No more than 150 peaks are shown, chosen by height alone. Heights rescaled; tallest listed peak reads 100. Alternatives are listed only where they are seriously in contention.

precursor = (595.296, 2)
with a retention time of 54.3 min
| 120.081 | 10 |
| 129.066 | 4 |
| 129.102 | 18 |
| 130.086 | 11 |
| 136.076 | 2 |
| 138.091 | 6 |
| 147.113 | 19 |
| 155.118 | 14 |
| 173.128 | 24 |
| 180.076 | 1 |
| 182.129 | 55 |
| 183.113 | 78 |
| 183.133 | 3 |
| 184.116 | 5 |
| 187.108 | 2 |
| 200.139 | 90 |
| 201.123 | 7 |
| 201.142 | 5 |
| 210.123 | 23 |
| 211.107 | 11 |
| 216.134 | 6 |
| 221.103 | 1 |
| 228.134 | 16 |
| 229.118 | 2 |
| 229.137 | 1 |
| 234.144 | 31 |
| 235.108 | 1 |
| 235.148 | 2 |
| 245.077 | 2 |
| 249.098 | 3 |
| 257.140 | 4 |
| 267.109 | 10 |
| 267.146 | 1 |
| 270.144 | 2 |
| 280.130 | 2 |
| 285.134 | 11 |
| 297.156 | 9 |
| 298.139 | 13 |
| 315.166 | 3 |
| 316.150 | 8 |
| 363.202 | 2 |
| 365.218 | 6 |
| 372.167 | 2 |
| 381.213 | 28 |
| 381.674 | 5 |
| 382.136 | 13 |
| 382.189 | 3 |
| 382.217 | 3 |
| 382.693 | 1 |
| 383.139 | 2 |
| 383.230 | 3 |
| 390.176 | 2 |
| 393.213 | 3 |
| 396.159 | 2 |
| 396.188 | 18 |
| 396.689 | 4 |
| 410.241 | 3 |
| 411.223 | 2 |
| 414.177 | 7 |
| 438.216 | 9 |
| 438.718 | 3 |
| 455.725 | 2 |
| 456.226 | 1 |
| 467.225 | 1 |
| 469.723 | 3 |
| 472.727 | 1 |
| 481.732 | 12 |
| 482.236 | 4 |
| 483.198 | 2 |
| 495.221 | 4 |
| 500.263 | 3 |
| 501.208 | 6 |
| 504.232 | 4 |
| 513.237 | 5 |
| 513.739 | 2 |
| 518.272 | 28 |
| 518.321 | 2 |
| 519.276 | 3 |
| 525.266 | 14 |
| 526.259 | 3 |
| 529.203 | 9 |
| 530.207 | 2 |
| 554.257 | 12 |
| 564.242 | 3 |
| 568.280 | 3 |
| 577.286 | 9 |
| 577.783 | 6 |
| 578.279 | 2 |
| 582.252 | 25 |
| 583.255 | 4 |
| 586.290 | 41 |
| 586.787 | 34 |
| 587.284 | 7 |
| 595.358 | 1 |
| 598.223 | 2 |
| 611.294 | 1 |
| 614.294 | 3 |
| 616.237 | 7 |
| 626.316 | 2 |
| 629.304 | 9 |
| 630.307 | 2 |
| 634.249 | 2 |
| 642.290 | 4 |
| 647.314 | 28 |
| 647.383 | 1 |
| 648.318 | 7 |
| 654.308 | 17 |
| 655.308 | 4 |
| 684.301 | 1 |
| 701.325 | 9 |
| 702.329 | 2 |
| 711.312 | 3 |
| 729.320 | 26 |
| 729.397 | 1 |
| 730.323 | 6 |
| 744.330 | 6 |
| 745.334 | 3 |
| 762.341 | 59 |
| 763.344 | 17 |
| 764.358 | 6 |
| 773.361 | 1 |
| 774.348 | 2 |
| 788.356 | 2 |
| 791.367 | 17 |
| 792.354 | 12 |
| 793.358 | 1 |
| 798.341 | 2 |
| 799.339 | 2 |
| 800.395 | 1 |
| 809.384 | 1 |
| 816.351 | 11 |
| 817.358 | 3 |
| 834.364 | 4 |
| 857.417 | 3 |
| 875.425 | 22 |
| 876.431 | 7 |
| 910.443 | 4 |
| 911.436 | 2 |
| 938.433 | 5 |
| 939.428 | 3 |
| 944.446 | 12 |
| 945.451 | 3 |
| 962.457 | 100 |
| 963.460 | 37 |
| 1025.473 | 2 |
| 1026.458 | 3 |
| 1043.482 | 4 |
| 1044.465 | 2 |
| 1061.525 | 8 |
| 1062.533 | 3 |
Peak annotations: 147.113 y1 +K, 234.144 y2 +S, 381.213 y3 +F, 518.272 y4 +H, 647.314 y5 +E, 762.341 y6 +D, 381.674 y6++, 875.425 y7 +L, 438.216 y7++, 962.457 y8 +S, 481.732 y8++, 1061.525 y9 +V, 228.134 b2 +QV, 315.166 b3 +S, 809.384 b7, 1043.482 b9 +FS, 129.102 y1-H2O, 130.086 y1-NH3, 216.134 y2-H2O, 363.202 y3-H2O, 500.263 y4-H2O, 629.304 y5-H2O, 744.330 y6-H2O, 857.417 y7-H2O, 944.446 y8-H2O, 472.727 y8-H2O++, 210.123 b2-H2O, 211.107 b2-NH3, 297.156 b3-H2O, 298.139 b3-NH3, 410.241 b4-H2O, 411.223 b4-NH3, 525.266 b5-H2O, 654.308 b6-H2O, 791.367 b7-H2O, 792.354 b7-NH3, 396.188 b7-H2O++, 938.433 b8-H2O, 469.723 b8-H2O++, 1025.473 b9-H2O, 1026.458 b9-NH3, 513.237 b9-H2O++, 200.139 a2, 586.290 prec-H2O++, 173.128 SL-CO internal, 183.113 SL-H2O internal, 187.108 VS internal, 201.123 SL internal, 229.118 LD internal, 235.108 FS internal, 245.077 DE internal, 249.098 EH-H2O internal, 257.140 HF-CO internal, 267.109 EH internal, 285.134 HF internal, 316.150 SLD internal, 372.167 HFS internal, 382.136 DEH internal, 414.177 EHF internal, 495.221 LDEH internal, 501.208 EHFS internal, 529.203 DEHF internal, 120.081 imm F, 184.116 SL-H2O internal isotope, 201.142 a2 isotope, 229.137 b2 isotope, 235.148 y2 isotope, 396.689 b7-H2O++ isotope, 438.718 y7++ isotope, 482.236 y8++ isotope, 513.739 b9-H2O++ isotope, 519.276 y4 isotope, 530.207 DEHF internal isotope, 586.787 prec-H2O++ isotope, 587.284 prec-H2O++ 2nd isotope, 630.307 y5-H2O isotope, 648.318 y5 isotope, 655.308 b6-H2O isotope, 745.334 y6-H2O isotope, 763.344 y6 isotope, 793.358 b7-NH3 isotope, 876.431 y7 isotope, 945.451 y8-H2O isotope, 963.460 y8 isotope, 1062.533 y9 isotope
Suggested sequence: QVSLDEHFSK (99%)
Calculated monoisotopic mass: 1188.5775 Da | Cleavages seen: 9 of 9 | Peptide ends: one end was not made by the enzyme | Order not shown by the fragments: none

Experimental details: Protease for the digest: trypsin. MS instrument: Orbitrap Exploris 480 | fragmentation: HCD.